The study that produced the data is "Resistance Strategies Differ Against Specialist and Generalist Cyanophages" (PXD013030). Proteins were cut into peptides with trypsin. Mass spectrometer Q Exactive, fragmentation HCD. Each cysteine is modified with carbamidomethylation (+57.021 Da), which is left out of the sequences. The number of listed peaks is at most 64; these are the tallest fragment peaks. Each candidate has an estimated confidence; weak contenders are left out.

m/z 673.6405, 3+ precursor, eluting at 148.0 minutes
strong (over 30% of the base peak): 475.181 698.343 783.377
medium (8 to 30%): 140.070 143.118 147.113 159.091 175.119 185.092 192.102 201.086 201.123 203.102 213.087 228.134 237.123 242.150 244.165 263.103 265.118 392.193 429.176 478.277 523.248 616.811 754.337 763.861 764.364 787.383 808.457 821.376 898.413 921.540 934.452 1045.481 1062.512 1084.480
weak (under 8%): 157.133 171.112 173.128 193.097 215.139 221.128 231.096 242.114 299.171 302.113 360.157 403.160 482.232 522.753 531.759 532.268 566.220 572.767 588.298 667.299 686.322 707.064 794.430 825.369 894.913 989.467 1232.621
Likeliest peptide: ETFDMYGIQFDGHPHPK
Confidence in the match: 99%
Formula: C92H127N23O27S
Precursor mass error: +0.2 ppm
Share of listed intensity explained: 41%
Backbone bonds with an ion: 12 of 16
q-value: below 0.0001
Observed mass: 2017.900 Da
Residues whose order the peaks leave open: E1-T2, D11-H13, P14-H15
Peaks accounted for:
- 147.113: y1
- 203.102: a2
- 213.087: b2-H2O
- 231.096: b2
- 244.165: y2
- 299.171: int(GIQ)
- 360.157: b3-H2O
- 475.181: b4-H2O
- 478.277: y4
- 522.753: y9-H2O++
- 523.248: y9-NH3++
- 531.759: y9++
- 588.298: y10++
- 616.811: y11++
- 698.343: y12++
- 763.861: y13++
- 764.364: y13++ 13C
- 787.383: y7
- 821.376: y14++
- 894.913: y15++
- 934.452: y8
- 1045.481: y9-NH3
- 1062.512: y9
- 1232.621: y11